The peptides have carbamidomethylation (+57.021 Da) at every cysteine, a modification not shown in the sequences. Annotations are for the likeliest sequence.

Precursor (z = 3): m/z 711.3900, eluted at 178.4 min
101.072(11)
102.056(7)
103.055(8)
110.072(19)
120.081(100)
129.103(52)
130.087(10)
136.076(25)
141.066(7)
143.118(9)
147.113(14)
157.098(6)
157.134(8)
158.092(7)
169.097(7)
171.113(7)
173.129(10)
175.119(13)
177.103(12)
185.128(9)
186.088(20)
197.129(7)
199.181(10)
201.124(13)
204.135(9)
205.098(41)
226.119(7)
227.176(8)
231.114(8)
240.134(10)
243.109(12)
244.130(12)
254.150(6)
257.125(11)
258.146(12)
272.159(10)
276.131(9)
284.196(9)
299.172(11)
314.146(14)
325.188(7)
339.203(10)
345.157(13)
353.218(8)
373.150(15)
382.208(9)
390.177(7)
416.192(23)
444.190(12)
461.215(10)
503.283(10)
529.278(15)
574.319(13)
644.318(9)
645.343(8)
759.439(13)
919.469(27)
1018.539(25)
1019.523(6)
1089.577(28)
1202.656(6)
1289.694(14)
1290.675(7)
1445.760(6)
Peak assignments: 204.14 y2 | 503.28 y5 | 759.44 y8 | 919.47 y9 | 1018.54 y10 | 1089.58 y11 | 1202.66 y12 | 1289.69 y13 | 645.34 y13²⁺ | 205.10 b2 | 276.13 b3 | 390.18 b4 | 461.22 b5 | 373.15 b4-NH3 | 444.19 b5-NH3 | 177.10 a2 | 129.10 int GV-CO | 143.12 int LG-CO | 157.10 int GV | 157.13 int AI-CO | 158.09 int AN-CO | 171.11 int LG | 173.13 int SL-CO | 185.13 int AI | 186.09 int AN | 199.18 int IL-CO | 201.12 int SL | 226.12 int GVS-H2O | 227.18 int IL | 240.13 int EK-H2O | 243.11 int GAN | 244.13 int GVS | 254.15 int SLA-H2O | 257.13 int ANA | 258.15 int EK | 272.16 int SLA | 284.20 int ILG | 299.17 int NAI | 314.15 int GANA | 102.06 immonium E | 120.08 immonium F
Peptide: FGANAILGVSLAVCKAGAVEKG [high]
Modified residues: only the fixed ones | Calculated monoisotopic mass: 2131.1460 Da | Explained intensity: 71% | Bond coverage: 12 of 21 | Protein: Alpha-enolase (ENO1, P06733) | Taxon: Homo sapiens | Measured neutral mass: 2131.148 Da

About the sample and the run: This sample is of Homo sapiens origin. Fragment ions were generated by HCD.